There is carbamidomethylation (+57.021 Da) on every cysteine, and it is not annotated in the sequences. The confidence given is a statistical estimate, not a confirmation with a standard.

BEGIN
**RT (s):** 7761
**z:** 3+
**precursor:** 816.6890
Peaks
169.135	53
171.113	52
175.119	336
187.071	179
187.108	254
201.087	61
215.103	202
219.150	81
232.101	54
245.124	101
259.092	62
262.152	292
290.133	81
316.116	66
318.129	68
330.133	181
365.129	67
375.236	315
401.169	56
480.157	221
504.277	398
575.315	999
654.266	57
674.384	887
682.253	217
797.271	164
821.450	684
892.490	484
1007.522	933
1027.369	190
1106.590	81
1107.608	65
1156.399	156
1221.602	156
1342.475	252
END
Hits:
1) WMCGFDTEEADVDAFVAELSR (prob. 99%)
Formula: C106H154N26O37S2
Calculated monoisotopic mass: 2447.0410 Da
Share of listed intensity explained: 96%
Backbone bonds with an ion: 16 of 20
Residues the ladder does not order: W1-M2, C3-F5, T7-E8
Interpreted peaks:
171.113,VA internal
175.119,y1
187.071,AD internal
187.108,DV-CO internal
201.087,EA internal
215.103,DV internal
245.124,y2-NH3
259.092,EE internal
262.152,y2
290.133,a2
316.116,EAD internal
318.129,b2
330.133,EEA internal
365.129,CGF internal
375.236,y3
401.169,ADVD internal
480.157,CGFD internal
504.277,y4
575.315,y5
674.384,y6
682.253,b5
797.271,b6
821.450,y7
892.490,y8
1007.522,y9
1027.369,b8
1106.590,y10
1156.399,b9
1221.602,y11
1342.475,b11

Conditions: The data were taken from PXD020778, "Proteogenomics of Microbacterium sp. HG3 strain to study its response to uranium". Taxonomy: Microbacterium sp. Sample details: strain: HG3. Proteins were proteolysed with trypsin. Measured on Q Exactive HF.